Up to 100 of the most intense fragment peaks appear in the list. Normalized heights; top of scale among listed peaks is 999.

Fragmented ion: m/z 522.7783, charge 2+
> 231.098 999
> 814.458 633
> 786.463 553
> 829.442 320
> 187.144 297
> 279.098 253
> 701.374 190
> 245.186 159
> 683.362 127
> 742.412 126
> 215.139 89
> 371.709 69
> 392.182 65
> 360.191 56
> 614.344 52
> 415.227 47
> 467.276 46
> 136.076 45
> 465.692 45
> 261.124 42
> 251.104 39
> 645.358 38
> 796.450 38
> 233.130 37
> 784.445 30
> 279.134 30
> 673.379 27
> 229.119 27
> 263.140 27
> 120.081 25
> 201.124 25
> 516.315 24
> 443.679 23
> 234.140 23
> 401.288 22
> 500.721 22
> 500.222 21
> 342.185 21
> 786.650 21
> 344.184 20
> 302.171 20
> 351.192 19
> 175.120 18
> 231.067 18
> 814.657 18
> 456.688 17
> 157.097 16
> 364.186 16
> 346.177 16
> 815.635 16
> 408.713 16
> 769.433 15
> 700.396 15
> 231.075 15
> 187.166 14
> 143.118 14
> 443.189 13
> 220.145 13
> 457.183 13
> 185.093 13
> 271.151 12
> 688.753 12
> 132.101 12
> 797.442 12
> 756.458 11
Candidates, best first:
1. ETIAASKLDP (prob. 40%)
Annotation:
- 187.144: int TI-28
- 201.124: int LD-28
- 215.139: int TI
- 229.119: int LD
- 231.098: b2
- 271.151: y5-18^2
- 342.185: b7-18^2
- 344.184: b3
- 351.192: b7^2
- 415.227: b4
- 683.362: b7-18
- 701.374: b7
- 796.450: b8-18
- 797.442: b8-17
- 814.458: b8

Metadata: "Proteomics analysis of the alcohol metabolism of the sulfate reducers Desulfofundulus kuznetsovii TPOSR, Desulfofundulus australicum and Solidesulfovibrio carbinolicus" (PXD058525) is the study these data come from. Cleaved with trypsin. Fragmentation was carried out by HCD, with Orbitrap Exploris 480 as the instrument.